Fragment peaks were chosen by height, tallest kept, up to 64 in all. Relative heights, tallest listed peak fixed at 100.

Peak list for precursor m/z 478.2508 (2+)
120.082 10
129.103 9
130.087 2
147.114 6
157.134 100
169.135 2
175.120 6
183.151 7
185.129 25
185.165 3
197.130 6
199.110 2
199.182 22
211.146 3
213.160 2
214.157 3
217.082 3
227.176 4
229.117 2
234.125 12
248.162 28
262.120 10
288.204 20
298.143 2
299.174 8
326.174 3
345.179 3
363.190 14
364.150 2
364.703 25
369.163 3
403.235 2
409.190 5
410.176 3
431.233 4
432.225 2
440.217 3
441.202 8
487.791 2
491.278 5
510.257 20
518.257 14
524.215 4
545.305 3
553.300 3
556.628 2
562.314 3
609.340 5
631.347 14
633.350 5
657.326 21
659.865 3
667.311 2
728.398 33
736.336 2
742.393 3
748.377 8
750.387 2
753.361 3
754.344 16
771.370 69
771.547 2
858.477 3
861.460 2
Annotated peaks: 147.114 y(1), 248.162 y(2), 363.190 y(3), 510.257 y(4), 657.326 y(5), 771.370 y(6), 185.129 b(2), 299.174 b(3), 129.103 y(1)-H2O, 130.087 y(1)-NH3, 345.179 y(3)-H2O, 753.361 y(6)-H2O, 754.344 y(6)-NH3, 157.134 a(2), 217.082 internal-DT, 234.125 internal-NF-CO, 262.120 internal-NF, 364.150 internal-FDT, 409.190 internal-NFF, 410.176 internal-FFD, 524.215 internal-NFFD, 120.082 imm F
First choice: AINFFDTK (99%)
Mods: none | Calculated monoisotopic mass: 954.4811 Da | Bonds covered: 6 of 7 | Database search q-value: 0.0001 | From protein: Nitroreductase family protein (C3Y92_03150, A0A4P6HKA1) | Protein positions: 12-19 | Observed mass: 954.487 Da

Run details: Recorded for this sample: material: cells; genotype: wild type; treatment: electron donor: methanol; dose: 20 mM; medium: sulfate basal medium with cobalt and vitamin B12; time: mid-exponential phase. Proteolysis: trypsin. Measured on Orbitrap Exploris 480 (HCD).